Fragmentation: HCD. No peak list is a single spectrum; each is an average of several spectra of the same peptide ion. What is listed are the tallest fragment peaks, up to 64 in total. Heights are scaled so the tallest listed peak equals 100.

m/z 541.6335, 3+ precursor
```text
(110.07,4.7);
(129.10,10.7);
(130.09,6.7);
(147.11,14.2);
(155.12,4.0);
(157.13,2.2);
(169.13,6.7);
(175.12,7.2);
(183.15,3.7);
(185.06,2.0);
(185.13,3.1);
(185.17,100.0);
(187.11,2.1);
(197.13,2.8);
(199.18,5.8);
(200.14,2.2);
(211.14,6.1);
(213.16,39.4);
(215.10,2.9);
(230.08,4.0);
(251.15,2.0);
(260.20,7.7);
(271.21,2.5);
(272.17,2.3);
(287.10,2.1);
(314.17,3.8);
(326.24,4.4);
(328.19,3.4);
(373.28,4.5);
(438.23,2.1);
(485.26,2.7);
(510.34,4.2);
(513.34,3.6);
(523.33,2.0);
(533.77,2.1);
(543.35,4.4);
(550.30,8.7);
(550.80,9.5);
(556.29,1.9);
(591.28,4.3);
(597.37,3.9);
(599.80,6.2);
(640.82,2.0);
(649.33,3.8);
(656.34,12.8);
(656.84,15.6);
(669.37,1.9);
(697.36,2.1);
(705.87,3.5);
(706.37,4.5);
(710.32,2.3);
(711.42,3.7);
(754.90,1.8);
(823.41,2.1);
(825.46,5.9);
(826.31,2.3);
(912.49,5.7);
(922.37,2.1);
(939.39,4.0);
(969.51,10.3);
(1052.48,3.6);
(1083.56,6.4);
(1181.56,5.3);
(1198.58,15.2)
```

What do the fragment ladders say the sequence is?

Charge 3+ and m/z 541.6335 put the neutral mass of the precursor at 1621.879 Da.

y series, C-terminal residue first, counted from water plus a proton (19.018):
y1 147.11: +128.09 = K
y2 260.20: +113.09 = L/I
y3 373.28: +113.08 = L/I
y4 510.34: +137.06 = H
y5 597.37: +87.03 = S
y7 825.46: +228.09 = a mass that would fit M + P, or N + N
y9 969.51: +144.05 = a mass that would fit G + S
y10 1083.56: +114.05 = N
y11 1198.58: +115.02 = D
End of the y ladder to MH+: 424.31 = residues left unassigned

Stepping through the b ions from the N-terminus, beginning from a proton (1.007):
b2 213.16: +212.15 = a mass that would fit L/I + V
b3 326.24: +113.08 = L/I

Given the precursor mass, the b ion at 326.24 and the y ion at 1198.58 break bonds that are 99.07 apart: V

Partial sequence: [212.15 Da]LVDN[144.05 Da][228.09 Da]SHLLK. Read L as L or I.

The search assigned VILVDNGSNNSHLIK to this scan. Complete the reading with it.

VI accounts for the 212.15 gap (calc. 212.152).
GS accounts for the 144.05 gap (calc. 144.053).
NN accounts for the 228.09 gap (calc. 228.086).
Its calculated mass is 1621.879 Da, and the precursor gives 1621.879.

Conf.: firm, 99%
Peak assignments:
110.07,immonium H
129.10,y1-H2O
130.09,y1-NH3
147.11,y1
185.17,a2
187.11,internal-VD-CO
213.16,b2
215.10,internal-VD
230.08,internal-DN
251.15,internal-HL
260.20,y2
287.10,internal-DNG
326.24,b3
328.19,internal-LVD
373.28,y3
485.26,y9(2+)
510.34,y4
533.77,y10-NH3(2+)
591.28,y11-NH3(2+)
597.37,y5
599.80,y11(2+)
640.82,y12-NH3(2+)
649.33,y12(2+)
697.36,y13-NH3(2+)
705.87,y13(2+)
706.37,y13(2+) isotope
825.46,y7
969.51,y9
1083.56,y10
1181.56,y11-NH3
1198.58,y11